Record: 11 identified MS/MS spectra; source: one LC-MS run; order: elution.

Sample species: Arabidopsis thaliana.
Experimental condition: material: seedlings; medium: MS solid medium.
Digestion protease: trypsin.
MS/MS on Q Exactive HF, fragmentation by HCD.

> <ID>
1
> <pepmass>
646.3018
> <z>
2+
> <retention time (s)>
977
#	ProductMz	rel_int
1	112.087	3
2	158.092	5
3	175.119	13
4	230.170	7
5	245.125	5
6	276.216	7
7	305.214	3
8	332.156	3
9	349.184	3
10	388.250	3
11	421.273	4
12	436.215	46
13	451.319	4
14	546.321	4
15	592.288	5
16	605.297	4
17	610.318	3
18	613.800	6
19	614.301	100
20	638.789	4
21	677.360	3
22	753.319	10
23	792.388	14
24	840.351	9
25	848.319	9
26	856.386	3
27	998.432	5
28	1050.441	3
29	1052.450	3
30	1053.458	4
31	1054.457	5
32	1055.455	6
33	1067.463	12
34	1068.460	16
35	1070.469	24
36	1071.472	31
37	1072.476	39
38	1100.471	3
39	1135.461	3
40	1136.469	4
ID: (tmtpro)-M(ox)SAMDSSSR [firm]
Formula: C43[13C]7H87N13[15N]2O20S2 | Bond coverage: 6 of 8 | Order not fixed by the main ion series: M4-D5
Ion assignments: 175.12: y1; 349.18: y3; 436.22: y4; 753.32: y7; 840.35: y8; 610.32: b3; 856.39: b5; 158.09: y1-NH3; 245.13: y2-NH3; 332.16: y3-NH3; 546.32: b3-CH4SO; 677.36: b4-CH4SO; 792.39: b5-CH4SO; 614.30: precursor-CH4SO++; 112.09: immonium R-NH3; 305.21: tag ion

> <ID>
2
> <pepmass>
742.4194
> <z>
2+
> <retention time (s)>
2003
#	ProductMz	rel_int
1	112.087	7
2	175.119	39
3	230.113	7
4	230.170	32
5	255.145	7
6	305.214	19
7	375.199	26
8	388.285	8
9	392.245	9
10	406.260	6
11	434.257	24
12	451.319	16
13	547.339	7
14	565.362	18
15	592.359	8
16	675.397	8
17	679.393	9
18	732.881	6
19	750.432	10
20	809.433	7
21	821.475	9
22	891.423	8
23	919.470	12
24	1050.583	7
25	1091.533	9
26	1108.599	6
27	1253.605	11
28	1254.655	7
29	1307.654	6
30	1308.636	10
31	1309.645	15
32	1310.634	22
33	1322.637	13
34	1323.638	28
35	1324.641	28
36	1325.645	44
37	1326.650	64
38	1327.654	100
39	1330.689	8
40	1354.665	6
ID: (tmtpro)-ELQEDNK(tmtpro) [firm]
Formula: C51[13C]14H108N12[15N]4O22 | Bond coverage: 5 of 6 | Order not fixed by the main ion series: E4-D5
Ion assignments: 451.32: y1; 565.36: y2; 809.43: y4; 1050.58: y6; 434.26: b1; 547.34: b2; 675.40: b3; 919.47: b5; 406.26: a1; 305.21: tag ion

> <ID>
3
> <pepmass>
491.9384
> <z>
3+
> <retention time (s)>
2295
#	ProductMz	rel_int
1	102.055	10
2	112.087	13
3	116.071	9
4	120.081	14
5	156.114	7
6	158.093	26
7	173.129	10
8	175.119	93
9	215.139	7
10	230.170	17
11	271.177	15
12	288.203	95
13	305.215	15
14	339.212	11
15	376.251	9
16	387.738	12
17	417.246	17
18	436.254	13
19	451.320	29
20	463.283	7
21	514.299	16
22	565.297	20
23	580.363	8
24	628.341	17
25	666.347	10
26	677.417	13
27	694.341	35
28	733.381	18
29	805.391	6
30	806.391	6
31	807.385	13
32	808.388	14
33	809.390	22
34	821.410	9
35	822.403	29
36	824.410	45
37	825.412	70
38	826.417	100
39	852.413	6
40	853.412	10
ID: (tmtpro)-AEGGGGINPEIR [firm]
Formula: C56[13C]7H105N17[15N]2O21 | Bond coverage: 7 of 11 | From protein: CDGSH iron-sulfur domain-containing protein NEET (NEET, Q9FLI7) | Order not fixed by the main ion series: E2-G6
Ion assignments: 175.12: y1; 288.20: y2; 417.25: y3; 514.30: y4; 628.34: y5; 376.25: b1; 733.38: b6; 158.09: y1-NH3; 271.18: y2-NH3; 102.06: immonium E; 112.09: immonium R-NH3; 305.22: tag ion

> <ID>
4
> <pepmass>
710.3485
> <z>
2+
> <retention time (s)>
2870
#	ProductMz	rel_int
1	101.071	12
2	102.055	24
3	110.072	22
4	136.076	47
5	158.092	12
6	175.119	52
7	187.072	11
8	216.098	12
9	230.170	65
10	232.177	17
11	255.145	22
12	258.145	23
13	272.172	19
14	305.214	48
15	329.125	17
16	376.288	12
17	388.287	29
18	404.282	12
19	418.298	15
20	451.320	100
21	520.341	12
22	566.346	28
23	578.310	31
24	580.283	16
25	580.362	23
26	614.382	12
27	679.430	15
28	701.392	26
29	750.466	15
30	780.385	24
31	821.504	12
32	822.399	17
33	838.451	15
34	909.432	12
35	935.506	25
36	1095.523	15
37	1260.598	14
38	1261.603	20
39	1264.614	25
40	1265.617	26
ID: (tmtpro)-C(cam)EDIYYPR [good]
Formula: C57[13C]7H95N13[15N]2O19S | Bond coverage: 3 of 7 | Order not fixed by the main ion series: C1-I4
Ion assignments: 175.12: y1; 272.17: y2; 822.40: b4; 158.09: y1-NH3; 255.15: y2-NH3; 102.06: immonium E; 136.08: immonium Y; 305.21: tag ion

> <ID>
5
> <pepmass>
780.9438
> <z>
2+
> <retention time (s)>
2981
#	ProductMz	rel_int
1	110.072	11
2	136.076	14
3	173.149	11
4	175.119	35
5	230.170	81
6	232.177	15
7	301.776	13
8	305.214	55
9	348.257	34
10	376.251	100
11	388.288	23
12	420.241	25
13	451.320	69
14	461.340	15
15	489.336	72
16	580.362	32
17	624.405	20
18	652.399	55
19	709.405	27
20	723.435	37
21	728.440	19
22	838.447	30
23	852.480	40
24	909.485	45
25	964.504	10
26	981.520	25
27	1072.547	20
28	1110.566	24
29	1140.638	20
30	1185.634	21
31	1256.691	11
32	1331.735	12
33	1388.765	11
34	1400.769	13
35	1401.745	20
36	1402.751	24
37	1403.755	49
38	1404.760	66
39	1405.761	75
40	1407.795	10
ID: (tmtpro)-ALYAEEEK(tmtpro) [firm]
Formula: C58[13C]14H115N11[15N]4O22 | Bond coverage: 7 of 7 | Order not fixed by the main ion series: none
Ion assignments: 451.32: y1; 580.36: y2; 709.41: y3; 838.45: y4; 909.49: y5; 1072.55: y6; 1185.63: y7; 376.25: b1; 489.34: b2; 652.40: b3; 723.44: b4; 852.48: b5; 981.52: b6; 1110.57: b7; 348.26: a1; 461.34: a2; 624.41: a3; 136.08: immonium Y; 305.21: tag ion

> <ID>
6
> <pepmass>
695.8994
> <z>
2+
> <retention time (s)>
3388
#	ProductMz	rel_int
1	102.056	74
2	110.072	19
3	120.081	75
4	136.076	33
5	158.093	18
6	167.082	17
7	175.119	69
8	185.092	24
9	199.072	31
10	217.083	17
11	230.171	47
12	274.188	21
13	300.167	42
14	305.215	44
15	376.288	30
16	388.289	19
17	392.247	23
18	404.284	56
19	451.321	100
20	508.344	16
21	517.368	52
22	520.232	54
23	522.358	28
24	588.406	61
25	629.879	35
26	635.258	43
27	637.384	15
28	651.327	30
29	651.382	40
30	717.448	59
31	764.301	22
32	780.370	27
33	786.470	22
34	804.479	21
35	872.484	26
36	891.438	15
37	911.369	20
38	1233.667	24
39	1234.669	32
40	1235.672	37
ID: (tmtpro)-VDEENVLIR [good]
Formula: C54[13C]7H104N14[15N]2O20 | Bond coverage: 4 of 8 | Order not fixed by the main ion series: E3-N5, V6-I8
Ion assignments: 175.12: y1; 872.48: y7; 404.28: b1; 891.44: b5; 158.09: y1-NH3; 376.29: a1; 102.06: immonium E; 305.22: tag ion

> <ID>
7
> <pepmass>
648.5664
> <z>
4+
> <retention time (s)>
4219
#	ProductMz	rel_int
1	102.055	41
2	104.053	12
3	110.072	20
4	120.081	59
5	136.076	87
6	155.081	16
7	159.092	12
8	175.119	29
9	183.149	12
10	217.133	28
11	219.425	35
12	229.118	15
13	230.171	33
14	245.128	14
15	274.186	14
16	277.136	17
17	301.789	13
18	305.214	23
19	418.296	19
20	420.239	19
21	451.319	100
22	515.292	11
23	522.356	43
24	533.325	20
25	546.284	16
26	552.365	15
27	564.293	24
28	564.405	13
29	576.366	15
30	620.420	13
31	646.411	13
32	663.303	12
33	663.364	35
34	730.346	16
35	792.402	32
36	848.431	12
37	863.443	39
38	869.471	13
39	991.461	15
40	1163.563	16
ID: (tmtpro)-DGSVEALFSGPPEAVDEM(ox)HQR [good]
Formula: C104[13C]7H172N28[15N]2O39S | Bond coverage: 6 of 20 | Order not fixed by the main ion series: G2-S3, L7-Q20
Ion assignments: 175.12: y1; 420.24: b1; 564.29: b3; 663.36: b4; 792.40: b5; 863.44: b6; 546.28: b3-H2O; 102.06: immonium E; 104.05: immonium M; 110.07: immonium H; 120.08: immonium F; 305.21: tag ion

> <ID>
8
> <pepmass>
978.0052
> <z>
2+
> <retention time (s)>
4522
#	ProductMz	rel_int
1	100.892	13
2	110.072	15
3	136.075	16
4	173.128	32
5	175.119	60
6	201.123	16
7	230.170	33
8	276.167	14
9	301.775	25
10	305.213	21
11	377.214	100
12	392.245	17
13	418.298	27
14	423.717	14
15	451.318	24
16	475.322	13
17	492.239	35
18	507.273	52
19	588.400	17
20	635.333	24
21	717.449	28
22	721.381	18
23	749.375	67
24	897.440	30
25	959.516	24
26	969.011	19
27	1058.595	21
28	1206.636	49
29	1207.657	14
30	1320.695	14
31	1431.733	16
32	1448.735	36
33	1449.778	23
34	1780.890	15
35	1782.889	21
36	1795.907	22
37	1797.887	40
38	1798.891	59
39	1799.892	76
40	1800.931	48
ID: (tmtpro)-SDQNPIVYIEDTTR [firm]
Formula: C78[13C]7H136N20[15N]2O30 | Bond coverage: 10 of 13 | Order not fixed by the main ion series: P5-I6, Y8-E10
Ion assignments: 175.12: y1; 276.17: y2; 377.21: y3; 492.24: y4; 897.44: y7; 1206.64: y10; 1320.70: y11; 1448.74: y12; 392.25: b1; 507.27: b2; 635.33: b3; 749.38: b4; 959.52: b6; 1780.89: b13; 721.38: a4; 969.01: precursor-H2O++; 136.08: immonium Y; 305.21: tag ion

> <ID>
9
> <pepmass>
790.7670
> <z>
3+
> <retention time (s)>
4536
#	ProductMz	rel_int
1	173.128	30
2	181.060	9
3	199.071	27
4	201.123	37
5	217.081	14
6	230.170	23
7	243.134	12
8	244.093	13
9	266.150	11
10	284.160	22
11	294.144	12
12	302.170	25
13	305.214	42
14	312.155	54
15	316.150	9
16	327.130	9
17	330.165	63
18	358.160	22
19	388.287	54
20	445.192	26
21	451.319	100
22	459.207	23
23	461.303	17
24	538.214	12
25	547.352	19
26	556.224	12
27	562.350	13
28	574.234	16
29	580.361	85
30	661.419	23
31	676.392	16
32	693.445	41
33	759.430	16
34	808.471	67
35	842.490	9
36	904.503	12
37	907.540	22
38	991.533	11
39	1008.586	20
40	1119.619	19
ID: (ac)-SSLEDIK(tmtpro)NETVDLEK(tmtpro) [firm]
Formula: C90[13C]14H174N20[15N]4O37 | Bond coverage: 12 of 14 | Order not fixed by the main ion series: S1-S2, N8-E9
Ion assignments: 451.32: y1; 580.36: y2; 693.45: y3; 808.47: y4; 907.54: y5; 1008.59: y6; 842.49: y9++; 217.08: b2; 330.17: b3; 459.21: b4; 574.23: b5; 1119.62: b7; 562.35: y2-H2O; 199.07: b2-H2O; 312.16: b3-H2O; 556.22: b5-H2O; 302.17: a3; 173.13: internal SL-CO; 201.12: internal SL; 243.13: internal LE; 244.09: internal NE; 316.15: internal TVD; 358.16: internal LED; 445.19: internal SLED; 547.35: internal K(tmtpro)N; 661.42: internal DIK(tmtpro); 676.39: internal K(tmtpro)NE; 305.21: tag ion

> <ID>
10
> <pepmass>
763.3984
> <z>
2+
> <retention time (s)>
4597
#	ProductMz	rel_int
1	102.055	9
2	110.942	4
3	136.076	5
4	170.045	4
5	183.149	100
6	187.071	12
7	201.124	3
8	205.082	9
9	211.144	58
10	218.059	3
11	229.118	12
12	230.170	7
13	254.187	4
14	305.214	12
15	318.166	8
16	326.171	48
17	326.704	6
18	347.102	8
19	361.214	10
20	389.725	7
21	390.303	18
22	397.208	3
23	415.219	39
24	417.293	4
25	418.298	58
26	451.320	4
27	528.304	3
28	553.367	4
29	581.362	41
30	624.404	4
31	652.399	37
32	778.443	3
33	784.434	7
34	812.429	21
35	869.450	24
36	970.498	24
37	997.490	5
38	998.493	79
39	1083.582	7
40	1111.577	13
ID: (tmtpro)-IYAC(cam)GELPLDA [firm]
Formula: C62[13C]7H109N13[15N]2O21S | Bond coverage: 9 of 10 | Order not fixed by the main ion series: D10-A11
Ion assignments: 205.08: y2; 318.17: y3; 415.22: y4; 528.30: y5; 418.30: b1; 581.36: b2; 652.40: b3; 812.43: b4; 869.45: b5; 998.49: b6; 1111.58: b7; 187.07: y2-H2O; 397.21: y4-H2O; 390.30: a1; 553.37: a2; 624.40: a3; 784.43: a4; 970.50: a6; 1083.58: a7; 183.15: internal LP-CO; 201.12: internal LD-CO; 211.14: internal LP; 218.06: internal C(cam)G; 229.12: internal LD; 326.17: internal PLD; 347.10: internal C(cam)GE; 102.06: immonium E; 136.08: immonium Y; 305.21: tag ion

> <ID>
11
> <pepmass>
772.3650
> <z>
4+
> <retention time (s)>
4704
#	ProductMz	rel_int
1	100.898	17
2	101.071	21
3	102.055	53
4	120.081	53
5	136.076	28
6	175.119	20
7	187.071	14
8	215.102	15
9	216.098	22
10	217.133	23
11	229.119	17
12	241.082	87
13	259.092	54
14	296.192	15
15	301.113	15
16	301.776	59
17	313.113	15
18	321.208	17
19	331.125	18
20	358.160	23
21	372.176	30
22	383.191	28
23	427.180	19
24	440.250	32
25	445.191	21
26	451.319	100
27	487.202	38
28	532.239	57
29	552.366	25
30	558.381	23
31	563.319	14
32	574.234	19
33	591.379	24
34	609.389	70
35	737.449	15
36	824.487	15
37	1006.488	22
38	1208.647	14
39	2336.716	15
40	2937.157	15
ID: (ac)-SELDSQVPTAFDPFADANAEDSGAGTK(tmtpro) [good]
Formula: C126[13C]7H201N31[15N]2O51 | Bond coverage: 8 of 26 | From protein: Protein translation factor SUI1 homolog 1 (At4g27130, P41568) | Order not fixed by the main ion series: S1-E2, Q6-S22, G23-A24
Ion assignments: 451.32: y1; 552.37: y2; 609.39: y3; 737.45: y5; 259.09: b2; 372.18: b3; 487.20: b4; 574.23: b5; 591.38: y3-H2O; 296.19: y3-H2O++; 241.08: b2-H2O; 102.06: a1; 187.07: internal AD; 216.10: internal SQ; 229.12: internal LD; 301.11: internal DAN; 313.11: internal DSQ-H2O; 331.13: internal DSQ; 358.16: internal ELD; 445.19: internal ELDS; 532.24: internal PTAFD; 101.07: immonium Q; 120.08: immonium F